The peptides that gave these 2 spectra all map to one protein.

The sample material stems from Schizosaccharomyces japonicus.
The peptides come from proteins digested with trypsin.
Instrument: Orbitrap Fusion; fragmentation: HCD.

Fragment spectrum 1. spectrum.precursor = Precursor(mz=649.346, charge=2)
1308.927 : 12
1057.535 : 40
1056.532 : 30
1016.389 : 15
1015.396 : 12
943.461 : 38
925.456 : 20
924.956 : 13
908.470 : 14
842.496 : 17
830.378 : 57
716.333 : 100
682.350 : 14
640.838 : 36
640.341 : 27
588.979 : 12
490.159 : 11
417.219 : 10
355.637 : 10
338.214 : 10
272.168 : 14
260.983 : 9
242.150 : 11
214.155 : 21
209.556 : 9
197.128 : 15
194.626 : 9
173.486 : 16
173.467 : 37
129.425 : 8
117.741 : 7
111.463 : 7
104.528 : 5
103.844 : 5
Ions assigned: a2 at 214.155, b2 at 242.150, y3 at 417.219, p-H2O++ at 640.341, p-NH3++ at 640.838, y6 at 716.333, y7 at 830.378, y8-H2O at 925.456, y8 at 943.461, y9 at 1056.532, y9 isotope at 1057.535
Proposed peptide: QIILNPSDNQR 99%

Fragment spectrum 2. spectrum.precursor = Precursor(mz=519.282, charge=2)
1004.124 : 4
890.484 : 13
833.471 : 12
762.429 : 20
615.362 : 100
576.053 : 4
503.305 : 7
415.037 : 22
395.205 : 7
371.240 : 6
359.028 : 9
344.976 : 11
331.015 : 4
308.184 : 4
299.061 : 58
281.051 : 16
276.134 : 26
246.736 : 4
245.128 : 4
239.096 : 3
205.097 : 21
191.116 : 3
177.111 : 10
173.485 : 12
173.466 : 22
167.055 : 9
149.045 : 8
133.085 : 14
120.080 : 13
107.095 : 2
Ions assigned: Imm-F at 120.080, b2 at 205.097, internal-FP at 245.128, b3 at 276.134, y5++ at 308.184, y3 at 371.240, y5 at 615.362, y6 at 762.429, y7 at 833.471, y8 at 890.484
Proposed peptide: FGAFPFPVR 99%

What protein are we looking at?
Curved DNA-binding protein Cdb4 (cdb4, B6JVH1).

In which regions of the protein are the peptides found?
QIILNPSDNQR (204-214), FGAFPFPVR (277-285).

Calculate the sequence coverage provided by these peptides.
Together they cover 20 out of 387 residues (5%).